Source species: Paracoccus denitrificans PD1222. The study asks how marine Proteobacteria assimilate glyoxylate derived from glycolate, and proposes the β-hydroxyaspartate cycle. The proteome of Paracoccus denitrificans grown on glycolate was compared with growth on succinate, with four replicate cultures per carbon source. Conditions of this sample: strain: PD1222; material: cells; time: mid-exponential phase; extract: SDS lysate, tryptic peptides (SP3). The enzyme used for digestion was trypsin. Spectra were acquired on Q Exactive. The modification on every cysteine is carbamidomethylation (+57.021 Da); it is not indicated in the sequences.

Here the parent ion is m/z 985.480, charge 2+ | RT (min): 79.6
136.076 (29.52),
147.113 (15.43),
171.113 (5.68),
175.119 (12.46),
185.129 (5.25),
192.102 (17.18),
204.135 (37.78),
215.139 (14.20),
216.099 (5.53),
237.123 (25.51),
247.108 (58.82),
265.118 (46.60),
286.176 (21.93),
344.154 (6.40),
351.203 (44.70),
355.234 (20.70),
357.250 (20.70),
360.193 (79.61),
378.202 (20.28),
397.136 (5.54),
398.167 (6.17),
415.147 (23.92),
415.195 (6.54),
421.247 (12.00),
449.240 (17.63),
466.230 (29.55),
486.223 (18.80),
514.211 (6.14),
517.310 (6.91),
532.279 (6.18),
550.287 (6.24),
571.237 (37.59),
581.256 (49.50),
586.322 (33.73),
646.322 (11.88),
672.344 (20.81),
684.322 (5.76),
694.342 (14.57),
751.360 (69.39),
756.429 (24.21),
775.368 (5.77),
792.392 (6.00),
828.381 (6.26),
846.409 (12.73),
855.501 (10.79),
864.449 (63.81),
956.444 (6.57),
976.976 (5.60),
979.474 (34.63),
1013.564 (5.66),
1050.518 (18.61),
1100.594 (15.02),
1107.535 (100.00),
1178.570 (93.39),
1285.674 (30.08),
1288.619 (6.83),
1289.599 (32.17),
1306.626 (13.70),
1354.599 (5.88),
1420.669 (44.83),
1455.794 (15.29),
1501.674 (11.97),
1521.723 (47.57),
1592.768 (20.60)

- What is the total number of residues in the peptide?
  Number of residues: 19.

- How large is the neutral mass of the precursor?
  With 1.00728 as the proton mass, (m/z − 1.00728) × 2 = 1968.945 Da.

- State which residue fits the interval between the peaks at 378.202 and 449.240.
  The step is 71.038; alanine (A) has residue mass 71.037 and matches it.

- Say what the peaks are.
  136.076 -> immonium Y, 147.113 -> y1, 171.113 -> internal LG, 185.129 -> internal LA, 204.135 -> y2, 215.139 -> internal TL, 216.099 -> internal TN, 237.123 -> a2, 247.108 -> b2-H2O, 265.118 -> b2, 286.176 -> internal TLA, 351.203 -> y3, 360.193 -> b3-H2O, 378.202 -> b3, 415.195 -> internal ATNQ, 421.247 -> a4, 449.240 -> b4, 466.230 -> y4, 532.279 -> b5-H2O, 550.287 -> b5, 581.256 -> y5, 646.322 -> b6-H2O, 694.342 -> y6, 751.360 -> y7, 775.368 -> b7-NH3, 792.392 -> b7, 846.409 -> b8-NH3, 864.449 -> y8, 976.976 -> parent-NH3^2, 979.474 -> y9, 1050.518 -> y10, 1107.535 -> y11, 1178.570 -> y12, 1288.619 -> y13-H2O, 1289.599 -> y13-NH3, 1306.626 -> y13, 1420.669 -> y14, 1521.723 -> y15, 1592.768 -> y16

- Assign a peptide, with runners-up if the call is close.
  YTLATNQAGADLGIDDFGK - confident, 99%

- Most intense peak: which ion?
  m/z 1107.535 is identified as y11, representing the last 11 residues (GADLGIDDFGK), charge 1+.

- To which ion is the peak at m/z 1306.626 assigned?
  At m/z 1306.626 the ion is y13, which denotes the last 13 residues (QAGADLGIDDFGK), charge 1+.